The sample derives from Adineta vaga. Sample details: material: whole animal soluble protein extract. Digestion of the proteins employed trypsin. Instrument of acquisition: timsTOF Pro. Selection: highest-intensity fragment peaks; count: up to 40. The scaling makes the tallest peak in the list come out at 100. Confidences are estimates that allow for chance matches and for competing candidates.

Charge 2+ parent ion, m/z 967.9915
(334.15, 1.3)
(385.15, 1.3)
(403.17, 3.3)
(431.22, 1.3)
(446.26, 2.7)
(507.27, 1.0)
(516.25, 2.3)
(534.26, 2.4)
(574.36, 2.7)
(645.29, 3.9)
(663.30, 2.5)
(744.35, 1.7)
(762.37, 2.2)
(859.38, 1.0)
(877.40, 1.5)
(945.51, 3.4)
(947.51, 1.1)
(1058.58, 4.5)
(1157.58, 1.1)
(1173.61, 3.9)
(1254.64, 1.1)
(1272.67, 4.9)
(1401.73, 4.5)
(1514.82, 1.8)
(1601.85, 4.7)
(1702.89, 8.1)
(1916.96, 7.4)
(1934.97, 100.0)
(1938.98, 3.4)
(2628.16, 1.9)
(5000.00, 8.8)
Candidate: TMTSIEVDINQEKGEIK
P(correct): 0.99
Chemical formula: C81H139N21O31S | Monoisotopic mass: 1933.9667 Da | Precursor mass error: +0.9 ppm | Matched intensity: 85% | Measured neutral mass: 1933.968 Da | Residues whose order the peaks leave open: T1-M2, N10-E12, G14-K17
Fragment annotation:
| m/z | ion |
|---|---|
| 1934.97 | p |
| 1702.89 | y15 |
| 1272.67 | y11 |
| 1601.85 | y14 |
| 1401.73 | y12 |
| 1058.58 | y9 |
| 1173.61 | y10 |
| 645.29 | b6-H2O |
| 945.51 | y8 |
| 403.17 | b4-H2O |
| 446.26 | y4 |
| 574.36 | y5 |
| 663.30 | b6 |
| 534.26 | b5 |
| 516.25 | b5-H2O |
| 762.37 | b7 |
| 1514.82 | y13 |
| 744.35 | b7-H2O |
| 877.40 | b8 |
| 334.15 | b3 |
| 859.38 | b8-H2O |